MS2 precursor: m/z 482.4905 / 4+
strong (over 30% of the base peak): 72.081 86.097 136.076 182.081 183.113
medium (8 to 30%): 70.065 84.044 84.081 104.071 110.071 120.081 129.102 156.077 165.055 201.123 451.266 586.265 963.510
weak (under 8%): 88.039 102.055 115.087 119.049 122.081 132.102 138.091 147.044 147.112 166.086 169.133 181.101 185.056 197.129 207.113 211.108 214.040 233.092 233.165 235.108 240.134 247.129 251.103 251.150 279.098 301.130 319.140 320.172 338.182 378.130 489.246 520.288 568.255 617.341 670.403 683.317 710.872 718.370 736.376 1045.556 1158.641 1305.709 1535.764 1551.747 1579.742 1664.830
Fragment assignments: 136.08 (Y immonium), 86.10 (L/I immonium), 72.08 (V immonium), 110.07 (H immonium), 120.08 (F immonium), 156.08 (y1), 84.08 (K-NH3 immonium), 201.12 (a2), 84.04 (E-H2O immonium), 102.06 (a1), 1045.56 (y8), 1305.71 (y10), 617.34 (y5), 1158.64 (y9), 251.10 (internal-YD-CO), 88.04 (D immonium), 319.14 (y2), 251.15 (internal-LH), 211.11 (b2-H2O), 1535.76 (y12), 301.13 (y2-H2O), 710.87 (y11^2), 489.25 (y4), 279.10 (internal-YD), 378.13 (internal-DDF)
Proposed sequence: EVYDDFLHYKKGIYH (high)
Modifications: none; Formula: C92H127N21O25; Precursor mass error: +0.9 ppm; Bond coverage: 9 of 14

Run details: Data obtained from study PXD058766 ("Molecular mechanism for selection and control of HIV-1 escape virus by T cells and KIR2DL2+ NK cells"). Species in the dataset: Homo sapiens and Human immunodeficiency virus 1. The sample: strain: CD4.221-C*12:02; material: B lymphoblastoid cells; treatment: HIV-1 NL4-3 PolV472A infection; genotype: virus Pol V472A mutant; time: 3 days post infection; extract: HLA class I peptides (W6/32 immunoprecipitation); fraction: odd fraction pool. The peptides under study were measured in the absence of a protease digestion step. Instrument used: Q Exactive HF.